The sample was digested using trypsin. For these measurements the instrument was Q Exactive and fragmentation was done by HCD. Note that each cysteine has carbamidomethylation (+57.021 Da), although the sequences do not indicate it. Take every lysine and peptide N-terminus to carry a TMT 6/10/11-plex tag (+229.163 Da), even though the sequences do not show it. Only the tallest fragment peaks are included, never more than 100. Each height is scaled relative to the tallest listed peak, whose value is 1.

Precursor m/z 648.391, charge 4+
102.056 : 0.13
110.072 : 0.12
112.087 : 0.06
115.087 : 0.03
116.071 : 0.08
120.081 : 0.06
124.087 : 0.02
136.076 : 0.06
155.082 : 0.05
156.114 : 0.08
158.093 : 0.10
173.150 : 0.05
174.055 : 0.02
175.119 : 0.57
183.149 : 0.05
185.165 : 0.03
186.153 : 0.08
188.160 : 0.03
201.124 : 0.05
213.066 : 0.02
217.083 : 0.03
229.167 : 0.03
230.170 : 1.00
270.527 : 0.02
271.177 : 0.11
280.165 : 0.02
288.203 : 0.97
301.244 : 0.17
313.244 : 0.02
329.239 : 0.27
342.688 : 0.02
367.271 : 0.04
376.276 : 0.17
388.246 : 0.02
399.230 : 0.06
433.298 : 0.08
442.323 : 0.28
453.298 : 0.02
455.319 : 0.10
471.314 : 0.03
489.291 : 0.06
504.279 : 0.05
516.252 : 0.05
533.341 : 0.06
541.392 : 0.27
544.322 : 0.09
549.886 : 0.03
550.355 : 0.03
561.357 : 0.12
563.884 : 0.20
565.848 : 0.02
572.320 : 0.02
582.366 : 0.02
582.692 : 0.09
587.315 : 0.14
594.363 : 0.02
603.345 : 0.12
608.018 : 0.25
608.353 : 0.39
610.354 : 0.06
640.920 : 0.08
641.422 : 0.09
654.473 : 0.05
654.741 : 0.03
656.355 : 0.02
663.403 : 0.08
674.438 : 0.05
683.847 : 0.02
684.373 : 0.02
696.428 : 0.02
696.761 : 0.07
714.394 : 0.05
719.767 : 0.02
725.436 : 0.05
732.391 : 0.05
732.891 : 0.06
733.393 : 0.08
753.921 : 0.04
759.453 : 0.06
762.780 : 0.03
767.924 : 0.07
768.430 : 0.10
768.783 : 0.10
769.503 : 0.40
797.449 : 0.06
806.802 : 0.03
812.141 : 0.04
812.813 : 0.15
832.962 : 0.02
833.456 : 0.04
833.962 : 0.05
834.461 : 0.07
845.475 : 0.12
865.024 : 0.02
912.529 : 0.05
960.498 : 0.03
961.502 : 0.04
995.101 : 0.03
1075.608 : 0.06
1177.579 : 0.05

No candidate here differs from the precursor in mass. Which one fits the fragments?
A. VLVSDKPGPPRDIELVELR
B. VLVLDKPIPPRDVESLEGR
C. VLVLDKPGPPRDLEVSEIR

Answer C: VLVLDKPGPPRDLEVSEIR.

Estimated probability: 0.99
Ion assignments:
175.119,y(1)
288.203,y(2)
504.279,y(4)
603.345,y(5)
732.391,y(6)
845.475,y(7)
960.498,y(8)
684.373,y(12)++
732.891,y(13)++
608.018,y(14)+++
329.239,b(1)
442.323,b(2)
541.392,b(3)
654.473,b(4)
769.503,b(5)
563.884,b(6)++
640.920,b(8)++
582.692,b(12)+++
663.403,b(14)+++
696.428,b(15)+++
725.436,b(16)+++
158.093,y(1)-NH3
271.177,y(2)-NH3
399.230,y(3)-H2O
865.024,b(12)-NH3++
301.244,a(1)
155.082,internal PG
217.083,internal SE
455.319,internal KP
102.056,imm E
112.087,imm R-NH3
230.170,intact tag
608.353,y(14)+++ iso1
641.422,b(8)++ iso1
733.393,y(13)++ iso1